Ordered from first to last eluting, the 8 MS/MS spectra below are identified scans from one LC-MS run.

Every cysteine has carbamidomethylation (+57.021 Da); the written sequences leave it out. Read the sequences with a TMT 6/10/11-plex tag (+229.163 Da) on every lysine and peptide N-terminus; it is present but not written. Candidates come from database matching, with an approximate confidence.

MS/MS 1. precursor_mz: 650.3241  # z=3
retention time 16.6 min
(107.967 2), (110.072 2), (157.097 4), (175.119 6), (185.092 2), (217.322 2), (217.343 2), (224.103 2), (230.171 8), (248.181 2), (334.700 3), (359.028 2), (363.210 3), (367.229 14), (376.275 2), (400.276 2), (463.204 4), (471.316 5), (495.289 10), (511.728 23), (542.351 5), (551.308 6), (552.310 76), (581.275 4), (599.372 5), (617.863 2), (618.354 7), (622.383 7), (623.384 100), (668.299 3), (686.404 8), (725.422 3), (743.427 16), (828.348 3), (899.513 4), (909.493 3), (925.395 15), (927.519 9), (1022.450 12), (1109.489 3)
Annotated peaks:
175.119 y1 +R
581.275 y5
828.348 y7 +CS
925.395 y8 +P
463.204 y8(2+)
1022.450 y9 +P
511.728 y9(2+)
1109.489 y10 +S
400.276 b2 +VA
471.316 b3 +A
542.351 b4 +A
599.372 b5 +G
686.404 b6 +S
743.427 b7 +G
927.519 b9 +PS
725.422 b7-H2O
909.493 b9-H2O
899.513 a9
110.072 imm(H)
230.171 whole tag
Ranking:
1) VAAAGSGPSPPCSPGHDR	0.99
Modified residues: only the fixed ones
Explained intensity: 36%
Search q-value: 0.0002
Source protein: Phosphatidylinositol 4-kinase type 2-alpha (Pi4k2a, Q99M64)
Protein's organism: Rattus norvegicus
Order not fixed by the main ion series: V1-A2, C12-S13, P14-D17

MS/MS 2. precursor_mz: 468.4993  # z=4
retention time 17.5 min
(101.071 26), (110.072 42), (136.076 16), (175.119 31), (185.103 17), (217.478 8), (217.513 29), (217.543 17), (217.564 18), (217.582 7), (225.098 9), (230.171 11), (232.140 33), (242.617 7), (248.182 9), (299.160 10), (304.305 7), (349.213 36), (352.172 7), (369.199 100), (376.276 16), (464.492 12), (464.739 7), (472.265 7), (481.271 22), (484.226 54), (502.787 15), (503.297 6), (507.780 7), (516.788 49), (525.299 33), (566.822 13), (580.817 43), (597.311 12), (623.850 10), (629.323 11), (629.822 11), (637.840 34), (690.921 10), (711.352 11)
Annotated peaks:
175.119 y1 +R
232.140 y2 +G
369.199 y3 +H
185.103 y3(2+)
484.226 y4 +D
242.617 y4(2+)
597.311 y5 +L
299.160 y5(2+)
711.352 y6 +N
349.213 b4(2+)
481.271 b6(2+) +YT
516.788 b7(2+) +A
580.817 b8(2+) +Q
637.840 b9(2+) +N
352.172 y3-NH3
472.265 b6-H2O(2+)
507.780 b7-H2O(2+)
629.323 b9-NH3(2+)
101.071 imm(Q)
110.072 imm(H)
136.076 imm(Y)
230.171 whole tag
629.822 b9-NH3(2+) isotope
Ranking:
1) VRPDYTAQNLDHGR	0.99
Modified residues: only the fixed ones
Explained intensity: 73%
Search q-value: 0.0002
Source protein: SplA/ryanodine receptor domain and SOCS box containing 3 (Mrps34, D4ABM5)
Protein's organism: Rattus norvegicus
Order not fixed by the main ion series: V1-D4, Y5-T6

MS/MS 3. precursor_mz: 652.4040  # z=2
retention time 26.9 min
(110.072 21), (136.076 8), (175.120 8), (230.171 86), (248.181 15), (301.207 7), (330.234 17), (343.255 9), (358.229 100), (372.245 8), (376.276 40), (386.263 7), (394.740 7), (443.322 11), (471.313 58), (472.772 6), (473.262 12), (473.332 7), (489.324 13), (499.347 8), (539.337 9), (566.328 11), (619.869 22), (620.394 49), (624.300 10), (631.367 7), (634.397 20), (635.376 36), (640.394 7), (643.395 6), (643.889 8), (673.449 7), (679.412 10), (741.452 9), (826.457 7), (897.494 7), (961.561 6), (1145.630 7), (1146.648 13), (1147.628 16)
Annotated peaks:
376.276 y1 +K
673.449 y4 +PVT
961.561 y7 +SSN
343.255 b1 +I
631.367 b4 +SSN
472.772 y7-NH3(2+)
489.324 a3
643.395 precursor-H2O(2+)
643.889 precursor-NH3(2+)
230.171 whole tag
Ranking:
1) ISSNPVTK	0.90
Modified residues: only the fixed ones
Explained intensity: 26%
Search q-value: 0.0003
Order not fixed by the main ion series: S2-N4, P5-T7

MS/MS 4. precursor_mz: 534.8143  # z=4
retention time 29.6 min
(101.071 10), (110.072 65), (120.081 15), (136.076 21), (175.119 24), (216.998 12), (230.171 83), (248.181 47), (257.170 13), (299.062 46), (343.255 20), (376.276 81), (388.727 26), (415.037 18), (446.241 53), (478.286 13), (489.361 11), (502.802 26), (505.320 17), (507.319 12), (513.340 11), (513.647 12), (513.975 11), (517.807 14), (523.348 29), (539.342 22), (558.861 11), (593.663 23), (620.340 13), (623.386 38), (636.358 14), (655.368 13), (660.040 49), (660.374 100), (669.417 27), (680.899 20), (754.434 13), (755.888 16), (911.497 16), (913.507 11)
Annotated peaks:
376.276 y1 +K
505.320 y2 +E
620.340 y3 +D
388.727 y4(2+) +R
446.241 y5(2+) +D
478.286 b2 +TF
523.348 b5(2+) +PLK
558.861 b6(2+) +A
623.386 b7(2+) +E
680.899 b8(2+) +D
120.081 imm(F)
230.171 whole tag
Ranking:
1) TFPLKAEDRDEK	0.99
Modified residues: only the fixed ones
Explained intensity: 37%
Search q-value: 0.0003
Source protein: CD2-associated protein (Cd2ap, F1LRS8)
Protein's organism: Rattus norvegicus
Order not fixed by the main ion series: T1-F2, P3-K5

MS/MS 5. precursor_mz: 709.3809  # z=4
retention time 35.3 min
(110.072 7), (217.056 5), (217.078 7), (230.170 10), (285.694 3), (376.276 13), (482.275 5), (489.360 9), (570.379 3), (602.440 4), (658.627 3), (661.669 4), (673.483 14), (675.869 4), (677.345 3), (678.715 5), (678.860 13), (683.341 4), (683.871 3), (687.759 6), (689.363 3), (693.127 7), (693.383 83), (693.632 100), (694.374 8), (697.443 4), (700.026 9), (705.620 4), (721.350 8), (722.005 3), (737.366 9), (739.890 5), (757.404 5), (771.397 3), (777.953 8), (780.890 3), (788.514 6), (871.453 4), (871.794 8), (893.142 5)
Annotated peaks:
376.276 y1 +K
489.360 y2 +L
602.440 y3 +L
673.483 y4 +A
788.514 y5 +D
739.890 y11(2+)
737.366 b4
678.860 b7(2+) +KFD
771.397 b9(2+) +AN
721.350 b14(3+)
693.383 precursor-CH4SO(4+)
230.170 whole tag
693.632 precursor-CH4SO(4+) isotope
Ranking:
1) QTYDKFDANM(+15.99)RSDDALLK	0.90
Modified residues: oxidation on M10
Explained intensity: 67%
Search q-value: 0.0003
Source protein: Somatotropin (Gh1, P01244)
Protein's organism: Rattus norvegicus
Order not fixed by the main ion series: Q1-D4, K5-D7, A8-N9, M10-D13

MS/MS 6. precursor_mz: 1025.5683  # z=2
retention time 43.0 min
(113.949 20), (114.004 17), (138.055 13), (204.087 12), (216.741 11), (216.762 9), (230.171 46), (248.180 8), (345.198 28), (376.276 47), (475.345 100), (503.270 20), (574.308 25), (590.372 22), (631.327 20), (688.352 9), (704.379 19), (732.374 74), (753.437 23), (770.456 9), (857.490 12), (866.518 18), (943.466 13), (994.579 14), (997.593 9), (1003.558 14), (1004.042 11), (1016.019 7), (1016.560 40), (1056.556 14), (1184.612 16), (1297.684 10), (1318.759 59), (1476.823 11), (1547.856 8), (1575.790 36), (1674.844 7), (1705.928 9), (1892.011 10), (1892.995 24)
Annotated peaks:
376.276 y1 +K
475.345 y2 +V
590.372 y3 +D
753.437 y4 +Y
866.518 y5 +L
994.579 y6 +Q
1318.759 y9 +PNL
1476.823 y11 +GT
1547.856 y12 +A
1705.928 y14 +GT
345.198 b1 +D
503.270 b3 +GT
574.308 b4 +A
631.327 b5 +G
732.374 b6 +T
943.466 b8 +PN
1056.556 b9 +L
1184.612 b10 +Q
1297.684 b11 +L
1575.790 b13 +YD
1674.844 b14 +V
704.379 a6
1016.560 precursor-H2O(2+)
230.171 whole tag
Ranking:
1) DGTAGTPNLQLYDVK	0.99
Modified residues: only the fixed ones
Explained intensity: 78%
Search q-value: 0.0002
Source protein: Eukaryotic translation initiation factor 2A (Eif2a, A0A8I6GH40)
Protein's organism: Rattus norvegicus
Order not fixed by the main ion series: G2-T3, P7-N8

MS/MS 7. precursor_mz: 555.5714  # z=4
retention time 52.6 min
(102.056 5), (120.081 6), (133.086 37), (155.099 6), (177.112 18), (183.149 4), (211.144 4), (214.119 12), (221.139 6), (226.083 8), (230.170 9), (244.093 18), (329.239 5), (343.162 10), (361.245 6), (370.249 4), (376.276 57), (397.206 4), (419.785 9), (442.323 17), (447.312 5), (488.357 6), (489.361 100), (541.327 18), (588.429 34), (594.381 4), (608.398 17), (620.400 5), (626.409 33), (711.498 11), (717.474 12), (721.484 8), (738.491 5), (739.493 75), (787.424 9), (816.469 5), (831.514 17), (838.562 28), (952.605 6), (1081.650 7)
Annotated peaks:
376.276 y1 +K
447.312 y2 +A
594.381 y3 +F
816.469 b6
541.327 b3-H2O
102.056 imm(E)
120.081 imm(F)
230.170 whole tag
Ranking:
1) LSEISGIPLEDIEFAK	0.90
Modified residues: only the fixed ones
Explained intensity: 17%
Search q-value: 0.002
Order not fixed by the main ion series: L1-G6, I7-E13

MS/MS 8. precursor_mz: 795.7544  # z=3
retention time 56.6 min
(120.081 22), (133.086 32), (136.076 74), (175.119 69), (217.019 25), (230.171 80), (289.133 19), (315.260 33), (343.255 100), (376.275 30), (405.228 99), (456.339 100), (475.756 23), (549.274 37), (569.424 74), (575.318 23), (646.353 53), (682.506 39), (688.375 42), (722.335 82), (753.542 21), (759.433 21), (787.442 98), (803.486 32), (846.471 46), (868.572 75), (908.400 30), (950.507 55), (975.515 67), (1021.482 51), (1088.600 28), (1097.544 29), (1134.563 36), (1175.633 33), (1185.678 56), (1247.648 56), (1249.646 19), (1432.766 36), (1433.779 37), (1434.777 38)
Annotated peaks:
175.119 y1 +R
575.318 y5
646.353 y6 +A
759.433 y7 +L
846.471 y8 +S
975.515 y9 +E
1088.600 y10 +I
1175.633 y11 +S
688.375 b4
787.442 b5 +V
950.507 b6 +Y
1097.544 b7 +M(+15.99)
136.076 imm(Y)
230.171 whole tag
Ranking:
1) TVEEVYM(+15.99)LSIESLAEVTAR	0.99
Modified residues: oxidation on M7
Explained intensity: 37%
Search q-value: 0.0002
Source protein: Family with sequence similarity 114, member A1 (Fam114a1, A0A8I5ZXD6)
Protein's organism: Rattus norvegicus
Order not fixed by the main ion series: T1-E4, E15-A18

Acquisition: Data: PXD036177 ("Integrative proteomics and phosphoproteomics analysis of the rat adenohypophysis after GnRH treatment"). The sample originates from Rattus norvegicus. Experimental condition: material: adenohypophysis; multiplexed conditions: negative control and GnRH (gonadorelin) treated. Digestion: trypsin. Which instrument and fragmentation? Q Exactive HF and HCD.